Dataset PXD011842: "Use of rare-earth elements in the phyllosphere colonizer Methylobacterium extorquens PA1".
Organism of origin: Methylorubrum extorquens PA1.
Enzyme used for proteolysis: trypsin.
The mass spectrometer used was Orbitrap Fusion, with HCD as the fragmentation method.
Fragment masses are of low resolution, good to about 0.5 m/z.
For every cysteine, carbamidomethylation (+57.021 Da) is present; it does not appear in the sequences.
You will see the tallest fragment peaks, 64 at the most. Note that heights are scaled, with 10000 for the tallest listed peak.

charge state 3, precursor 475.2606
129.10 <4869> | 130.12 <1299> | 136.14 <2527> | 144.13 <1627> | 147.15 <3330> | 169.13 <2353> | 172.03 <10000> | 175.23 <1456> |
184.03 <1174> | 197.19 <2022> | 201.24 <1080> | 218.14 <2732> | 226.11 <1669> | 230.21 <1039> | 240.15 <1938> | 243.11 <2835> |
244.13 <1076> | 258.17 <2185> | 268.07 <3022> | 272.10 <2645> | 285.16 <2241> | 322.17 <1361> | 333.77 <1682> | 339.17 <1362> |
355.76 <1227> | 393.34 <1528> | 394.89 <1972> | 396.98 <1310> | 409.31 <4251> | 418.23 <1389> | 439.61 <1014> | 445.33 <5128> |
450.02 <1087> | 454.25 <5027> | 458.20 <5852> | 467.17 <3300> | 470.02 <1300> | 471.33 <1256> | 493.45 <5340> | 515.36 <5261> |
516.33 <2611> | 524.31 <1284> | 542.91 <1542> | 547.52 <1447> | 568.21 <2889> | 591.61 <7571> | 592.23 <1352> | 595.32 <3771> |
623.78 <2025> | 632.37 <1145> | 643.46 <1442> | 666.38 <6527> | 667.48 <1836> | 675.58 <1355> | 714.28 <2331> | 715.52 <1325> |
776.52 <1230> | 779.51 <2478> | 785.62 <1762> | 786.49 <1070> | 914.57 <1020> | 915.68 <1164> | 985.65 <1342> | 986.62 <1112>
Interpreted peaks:
y(1) +R: 175.23
y(4) +AAT: 418.23
y(5) +P: 515.36
y(6) +K: 643.46
y(7) +A: 714.28
y(8) +A: 785.62
y(8)++: 393.34
y(9) +E: 914.57
y(9)++: 458.20
y(10) +A: 985.65
y(10)++: 493.45
y(11)++ +V: 542.91
y(12)++ +P: 591.61
b(2) +NG: 172.03
b(3) +A: 243.11
b(8)++: 355.76
b(3)-NH3: 226.11
a(2): 144.13
y(2)-H2O or y(5)++: 258.17
b(4)-H2O or y(6)++: 322.17
y(8) iso1: 786.49
Ranked matches:
- NGAPVAEAAKPAATR	near certain
Explained intensity: 38%
From protein: Cytochrome c oxidase assembly protein CtaG (ctaG, A0AAX3WCN7)
Species: Methylorubrum extorquens
Observed mass: 1422.760 Da
Residues whose order the peaks leave open: N1-G2, A12-T14